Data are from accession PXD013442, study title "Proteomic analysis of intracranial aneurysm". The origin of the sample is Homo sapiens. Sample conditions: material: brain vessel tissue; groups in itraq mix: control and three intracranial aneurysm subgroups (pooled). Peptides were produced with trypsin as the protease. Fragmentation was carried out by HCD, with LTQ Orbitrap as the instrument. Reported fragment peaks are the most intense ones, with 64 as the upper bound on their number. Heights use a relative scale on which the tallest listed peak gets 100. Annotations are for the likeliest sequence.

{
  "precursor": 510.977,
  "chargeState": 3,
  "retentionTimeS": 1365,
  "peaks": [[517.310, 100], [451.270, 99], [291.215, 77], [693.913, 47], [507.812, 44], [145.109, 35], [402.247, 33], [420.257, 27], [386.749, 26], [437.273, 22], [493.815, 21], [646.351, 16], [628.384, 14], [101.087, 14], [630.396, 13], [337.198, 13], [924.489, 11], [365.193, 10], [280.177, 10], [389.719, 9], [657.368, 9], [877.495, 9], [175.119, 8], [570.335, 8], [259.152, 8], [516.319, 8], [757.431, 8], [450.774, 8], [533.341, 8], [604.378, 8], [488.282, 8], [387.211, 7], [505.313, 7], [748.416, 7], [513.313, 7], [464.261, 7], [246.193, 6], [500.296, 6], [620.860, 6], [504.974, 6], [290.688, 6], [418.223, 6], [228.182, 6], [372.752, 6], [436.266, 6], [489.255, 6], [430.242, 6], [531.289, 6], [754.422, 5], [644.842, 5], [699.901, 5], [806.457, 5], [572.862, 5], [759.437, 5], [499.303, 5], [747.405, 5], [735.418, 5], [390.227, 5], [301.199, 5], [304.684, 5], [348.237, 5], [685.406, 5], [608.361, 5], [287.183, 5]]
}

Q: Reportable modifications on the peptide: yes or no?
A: Yes. To report: an iTRAQ 4-plex tag on the N-terminus, an iTRAQ 4-plex tag on K4 and an iTRAQ 4-plex tag on K9.

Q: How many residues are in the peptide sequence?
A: It has 9 residues.

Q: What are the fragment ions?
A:
ion	m/z
y1 +K(itraq4)	291.215
y2 +E	420.257
y3 +P	517.310
y4 +L	630.396
y5 +E	759.437
y6^2+ +K(itraq4)	516.319
y7^2+ +L	572.862
b1 +(itraq4)-N	259.152
b2 +Q	387.211
b3 +L	500.296
b4^2+ +K(itraq4)	386.749
b5^2+ +E	451.270
b6^2+ +L	507.812
b8^2+ +PE	620.860
y2-H2O	402.247
y3-H2O	499.303
y8-NH3^2+	628.384
precursor-H2O^3+	504.974
intact tag	145.109
precursor-H2O^3+ M+1	505.313

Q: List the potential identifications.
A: (itraq4)-NQLK(itraq4)ELPEK(itraq4)
Certainty: confident, 99%

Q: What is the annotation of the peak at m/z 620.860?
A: For m/z 620.860, the assignment is b8^2+: the first 8 residues (NQLKELPE), charge 2+.